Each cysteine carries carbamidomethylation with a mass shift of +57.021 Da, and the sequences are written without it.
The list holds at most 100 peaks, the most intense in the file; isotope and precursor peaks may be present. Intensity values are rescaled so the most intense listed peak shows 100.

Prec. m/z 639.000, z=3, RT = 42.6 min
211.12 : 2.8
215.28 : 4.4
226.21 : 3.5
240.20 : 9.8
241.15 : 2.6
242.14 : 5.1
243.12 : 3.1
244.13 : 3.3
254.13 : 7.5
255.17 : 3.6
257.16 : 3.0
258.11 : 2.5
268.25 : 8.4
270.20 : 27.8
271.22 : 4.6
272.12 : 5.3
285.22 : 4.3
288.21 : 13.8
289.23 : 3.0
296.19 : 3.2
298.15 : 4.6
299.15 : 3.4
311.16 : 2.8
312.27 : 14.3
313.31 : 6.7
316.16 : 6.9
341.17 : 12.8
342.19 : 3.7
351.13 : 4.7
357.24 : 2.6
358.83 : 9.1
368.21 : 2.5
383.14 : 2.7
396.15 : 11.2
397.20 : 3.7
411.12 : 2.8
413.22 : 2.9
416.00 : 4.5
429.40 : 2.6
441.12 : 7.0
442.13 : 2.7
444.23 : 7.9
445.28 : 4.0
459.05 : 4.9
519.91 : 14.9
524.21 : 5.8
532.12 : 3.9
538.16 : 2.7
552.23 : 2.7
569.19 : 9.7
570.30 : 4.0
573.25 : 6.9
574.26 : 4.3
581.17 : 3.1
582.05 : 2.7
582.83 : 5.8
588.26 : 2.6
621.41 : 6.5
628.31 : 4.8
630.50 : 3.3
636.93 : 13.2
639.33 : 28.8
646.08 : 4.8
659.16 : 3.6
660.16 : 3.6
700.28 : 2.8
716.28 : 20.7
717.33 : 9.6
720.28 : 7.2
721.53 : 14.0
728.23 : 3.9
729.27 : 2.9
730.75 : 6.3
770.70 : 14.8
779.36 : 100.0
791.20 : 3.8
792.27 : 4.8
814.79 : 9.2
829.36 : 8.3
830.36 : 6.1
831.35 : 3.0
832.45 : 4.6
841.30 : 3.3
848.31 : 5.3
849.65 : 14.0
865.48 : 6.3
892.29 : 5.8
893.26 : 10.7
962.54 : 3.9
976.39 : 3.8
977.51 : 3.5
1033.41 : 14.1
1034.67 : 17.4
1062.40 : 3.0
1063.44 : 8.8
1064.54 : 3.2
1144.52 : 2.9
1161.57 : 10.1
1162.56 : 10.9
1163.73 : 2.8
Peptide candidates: {"SVTAPGIQQGFIFQEHR": 0.99}
Monoisotopic mass: 1913.9748 Da | Explained intensity: 40% | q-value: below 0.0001 | Protein match: Aliphatic sulfonates import ATP-binding protein SsuB (ssuB, P97027) | Position in protein: 69-85 | Order not fixed by the main ion series: S1-T3, P5-Q8, H16-R17
Fragment annotation:
y13^2	779.36
b3-18	270.20
y5	716.28
y13^3	519.91
y2	312.27
y8	1033.41
y12-18^2	721.53
b3	288.21
b4-18	341.17
y9	1161.57
y4	569.19
y5 13C	717.33
y14^2	814.79
y6	829.36
y3	441.12
y4 13C	570.30
y7	976.39
y3 13C	442.13

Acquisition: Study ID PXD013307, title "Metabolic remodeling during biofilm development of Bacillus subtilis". The analysed material came from Bacillus subtilis subsp. subtilis NCIB 3610 = ATCC 6051 = DSM 10. Conditions of this sample: strain: NCIB 3610; material: pellicle biofilm cells; time: 32 h. The digest was prepared with trypsin. Ions fragmented via HCD. Low-resolution MS/MS; allow 0.5 m/z on fragment masses.